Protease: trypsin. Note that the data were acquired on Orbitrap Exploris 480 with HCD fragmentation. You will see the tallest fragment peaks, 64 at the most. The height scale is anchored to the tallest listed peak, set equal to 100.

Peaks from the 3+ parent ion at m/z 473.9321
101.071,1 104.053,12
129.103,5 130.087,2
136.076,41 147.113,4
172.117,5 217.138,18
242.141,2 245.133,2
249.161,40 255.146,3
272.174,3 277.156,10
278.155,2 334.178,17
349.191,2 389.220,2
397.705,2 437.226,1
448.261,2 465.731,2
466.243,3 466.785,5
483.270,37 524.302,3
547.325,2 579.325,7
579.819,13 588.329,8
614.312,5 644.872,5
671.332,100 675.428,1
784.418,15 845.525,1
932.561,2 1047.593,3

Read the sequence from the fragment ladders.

The precursor has m/z 473.9321 and charge 3+, which gives a neutral mass of 1418.774 Da.

y ions, from the C-terminus, starting at water plus a proton (19.018):
y1 147.113: +128.095 = K
y2 278.155: +131.042 = M
y3 349.191: +71.036 = A
y4 448.261: +99.070 = V
y5 547.325: +99.064 = V
y6 675.428: +128.103 = K
y8 845.525: +170.097 = tentatively A + V, or G + L/I, order unknown
y9 932.561: +87.036 = S
y10 1047.593: +115.032 = D
Gap from the last y ion to MH+: 372.19 = a stretch that the mass alone does not identify

Combined: (372.19 Da)DS(170.097 Da)KVVAMK. These steps give only the mass of each gap.

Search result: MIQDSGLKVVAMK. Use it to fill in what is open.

Gap 372.19 -> MIQ (372.183)
Gap 170.097 -> GL (170.106)
Peptide mass: 1418.763 Da (calculated).

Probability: 99%
Fragment annotation:
mz,ion
101.07,imm Q
104.05,imm M
129.10,y_1-H2O+
130.09,y_1-NH3+
147.11,y_1+
217.14,a_2+
245.13,b_2+
278.16,y_2+
349.19,y_3+
437.23,b_8++
448.26,y_4+
466.79,y_9++
524.30,y_10++
547.33,y_5+
579.33,y_11-H2O++
579.82,y_11-NH3++
588.33,y_11++
644.87,y_12++
675.43,y_6+
845.53,y_8+
932.56,y_9+
1047.59,y_10+
Apparently also in the isolation window: YLGMPNPR (2+, m/z 474.25): y_2+ 272.17, b_2+ 277.16, b_3+ 334.18, y_4+ 483.27, y_5+ 614.31, y_6+ 671.33, y_7+ 784.42